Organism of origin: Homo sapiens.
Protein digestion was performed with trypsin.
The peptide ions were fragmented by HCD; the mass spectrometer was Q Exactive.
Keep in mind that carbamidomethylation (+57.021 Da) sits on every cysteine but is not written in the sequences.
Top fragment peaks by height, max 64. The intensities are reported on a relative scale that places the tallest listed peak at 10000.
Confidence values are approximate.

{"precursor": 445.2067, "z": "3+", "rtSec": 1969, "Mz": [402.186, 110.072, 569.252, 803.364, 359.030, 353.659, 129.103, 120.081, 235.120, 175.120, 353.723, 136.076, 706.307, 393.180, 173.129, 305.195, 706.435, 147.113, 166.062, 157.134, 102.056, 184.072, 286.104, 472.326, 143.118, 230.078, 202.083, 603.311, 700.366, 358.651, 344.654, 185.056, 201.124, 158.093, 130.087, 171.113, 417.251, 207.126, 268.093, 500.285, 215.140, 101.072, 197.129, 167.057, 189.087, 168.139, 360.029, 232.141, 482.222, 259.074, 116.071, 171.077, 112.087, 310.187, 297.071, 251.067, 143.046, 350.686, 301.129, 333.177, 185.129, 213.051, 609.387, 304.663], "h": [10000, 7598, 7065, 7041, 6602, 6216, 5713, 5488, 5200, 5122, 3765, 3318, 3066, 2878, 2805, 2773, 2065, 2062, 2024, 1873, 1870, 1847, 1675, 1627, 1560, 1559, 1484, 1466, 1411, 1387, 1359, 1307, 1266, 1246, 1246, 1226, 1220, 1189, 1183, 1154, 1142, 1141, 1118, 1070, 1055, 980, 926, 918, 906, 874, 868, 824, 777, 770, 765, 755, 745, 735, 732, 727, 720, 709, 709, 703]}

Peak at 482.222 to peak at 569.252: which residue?
The peaks are 87.030 apart, matching serine (S) with residue mass 87.032.

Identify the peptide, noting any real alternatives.
NDTSLPHSCFR [almost certain, 99%]

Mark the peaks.
110.07  imm(H)
112.09  imm(R-17)
120.08  imm(F)
158.09  y1-17
171.08  int. TS-18
173.13  int. SL-28
175.12  y1
189.09  int. TS
201.12  int. SL
202.08  a2
207.13  int. PH-28
213.05  b2-17
230.08  b2
235.12  int. PH
344.65  y5-18^2+
353.66  y5^2+
393.18  y6-18^2+
402.19  y6^2+
482.22  y3
569.25  y4
706.31  y5
803.36  y6

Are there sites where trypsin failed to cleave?
There are none.

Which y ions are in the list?
y1, y3, y4, y5 and y6.